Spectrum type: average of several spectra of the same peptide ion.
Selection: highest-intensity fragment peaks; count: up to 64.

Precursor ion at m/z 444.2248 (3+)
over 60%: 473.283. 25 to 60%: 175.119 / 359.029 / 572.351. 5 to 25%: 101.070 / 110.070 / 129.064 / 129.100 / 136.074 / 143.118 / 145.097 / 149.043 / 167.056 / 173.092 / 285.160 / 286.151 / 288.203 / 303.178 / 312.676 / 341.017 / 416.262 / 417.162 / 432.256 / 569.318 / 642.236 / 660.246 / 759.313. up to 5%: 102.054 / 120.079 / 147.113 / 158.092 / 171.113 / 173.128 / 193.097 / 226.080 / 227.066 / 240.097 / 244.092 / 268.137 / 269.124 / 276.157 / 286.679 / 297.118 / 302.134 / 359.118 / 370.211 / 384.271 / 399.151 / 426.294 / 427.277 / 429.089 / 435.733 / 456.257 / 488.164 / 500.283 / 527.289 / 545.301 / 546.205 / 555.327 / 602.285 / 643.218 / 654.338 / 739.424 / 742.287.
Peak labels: y1 = 175.119, y2 = 303.178, y3 = 416.262, y4 = 473.283, y5 = 572.351, y5++ = 286.679, b2 = 173.092, b3 = 302.134, b4 = 417.162, b5 = 546.205, b6 = 660.246, b7 = 759.313, y1-NH3 = 158.092, y2-NH3 = 286.151, y4-NH3 = 456.257, y5-NH3 = 555.327, b4-H2O = 399.151, b6-H2O = 642.236, b6-NH3 = 643.218, b7-NH3 = 742.287, a2 = 145.097, internal GL-CO = 143.118, internal GL = 171.113, internal EN-H2O = 226.080, internal EN = 244.092, internal DEN = 359.118, internal NVVG = 370.211, internal EDEN = 488.164, imm. Q = 101.070, imm. E = 102.054
Call: TAEDENVVGLQR (0.99)
PTMs: none
Bond coverage: 10 of 11
Organism: Escherichia coli

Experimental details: The analysed material came from Escherichia coli. MS2 fragmentation method: HCD.